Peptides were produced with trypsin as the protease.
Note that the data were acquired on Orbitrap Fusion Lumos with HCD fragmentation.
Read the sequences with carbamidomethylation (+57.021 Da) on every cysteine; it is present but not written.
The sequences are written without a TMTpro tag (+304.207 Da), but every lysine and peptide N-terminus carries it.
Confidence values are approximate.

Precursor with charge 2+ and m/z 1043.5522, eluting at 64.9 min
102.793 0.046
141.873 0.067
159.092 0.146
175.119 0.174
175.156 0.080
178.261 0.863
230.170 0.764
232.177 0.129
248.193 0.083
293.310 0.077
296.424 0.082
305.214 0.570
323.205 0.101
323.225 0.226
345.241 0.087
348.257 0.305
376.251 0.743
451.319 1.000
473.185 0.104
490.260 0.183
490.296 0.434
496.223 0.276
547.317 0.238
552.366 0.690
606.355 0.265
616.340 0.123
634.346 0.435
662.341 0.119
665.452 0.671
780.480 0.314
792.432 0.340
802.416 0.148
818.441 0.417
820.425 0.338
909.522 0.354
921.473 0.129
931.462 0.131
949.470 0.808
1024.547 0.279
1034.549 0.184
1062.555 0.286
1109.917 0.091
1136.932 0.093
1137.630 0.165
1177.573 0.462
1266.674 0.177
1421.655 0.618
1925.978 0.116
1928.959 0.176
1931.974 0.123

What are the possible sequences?
ANGSWELDEDLTK - high, 99%

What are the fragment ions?
y1 451.319
b6 949.470
b1 376.251
y2 552.366
y3 665.452
b10 1421.655
whole tag 305.214
b8 1177.573
b4 634.346
b2 490.296
y5 909.522
a5 792.432
b5 820.425
y4 780.480
a1 348.257
b7 1062.555
y6 1024.547
a4 606.355
b3 547.317
precursor-H2O++ 1034.549
y8 1266.674
y7 1137.630
b5-H2O 802.416
Imm-W 159.092
b6-H2O 931.462
a6 921.473
b4-H2O 616.340
int(LDED) 473.185

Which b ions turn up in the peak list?
b1, b2, b3, b4, b5, b6, b7, b8 and b10.

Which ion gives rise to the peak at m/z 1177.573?
The ion at m/z 1177.573 is b8, corresponding to the first 8 residues (ANGSWELD), charge 1+.